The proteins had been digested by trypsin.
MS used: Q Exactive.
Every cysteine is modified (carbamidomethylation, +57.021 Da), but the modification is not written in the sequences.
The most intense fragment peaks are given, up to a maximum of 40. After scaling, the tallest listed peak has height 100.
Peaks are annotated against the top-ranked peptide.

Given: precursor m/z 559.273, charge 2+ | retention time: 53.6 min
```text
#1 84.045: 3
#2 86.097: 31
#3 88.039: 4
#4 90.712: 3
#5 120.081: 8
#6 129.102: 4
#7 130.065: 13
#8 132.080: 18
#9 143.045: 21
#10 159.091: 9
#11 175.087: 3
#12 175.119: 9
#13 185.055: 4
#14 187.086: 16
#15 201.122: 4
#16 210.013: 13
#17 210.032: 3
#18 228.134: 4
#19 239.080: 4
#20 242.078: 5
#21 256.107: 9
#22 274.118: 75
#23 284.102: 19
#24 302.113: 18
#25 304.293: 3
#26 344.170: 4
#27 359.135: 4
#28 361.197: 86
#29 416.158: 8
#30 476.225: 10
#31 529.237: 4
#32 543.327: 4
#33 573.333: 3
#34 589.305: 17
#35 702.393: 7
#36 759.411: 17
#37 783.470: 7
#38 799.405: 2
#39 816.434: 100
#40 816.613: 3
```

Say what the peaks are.
175.119 [y1] | 361.197 [y2] | 476.225 [y3] | 589.305 [y4] | 702.393 [y5] | 759.411 [y6] | 816.434 [y7] | 302.113 [b2] | 359.135 [b3] | 416.158 [b4] | 529.237 [b5] | 344.170 [y2-NH3] | 799.405 [y7-NH3] | 284.102 [b2-H2O] | 88.039 [a1] | 274.118 [a2] | 228.134 [internal GGL] | 86.097 [L/I immonium] | 159.091 [W immonium]

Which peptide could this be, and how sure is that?
DWGGLLDWR - 99%

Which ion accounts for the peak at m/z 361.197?
The ion observed at m/z 361.197 is y2. It represents the last 2 residues (WR), charge 1+.

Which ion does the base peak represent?
m/z 816.434 = y7; the last 7 residues (GGLLDWR), charge 1+.

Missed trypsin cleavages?
Missed cleavages: none.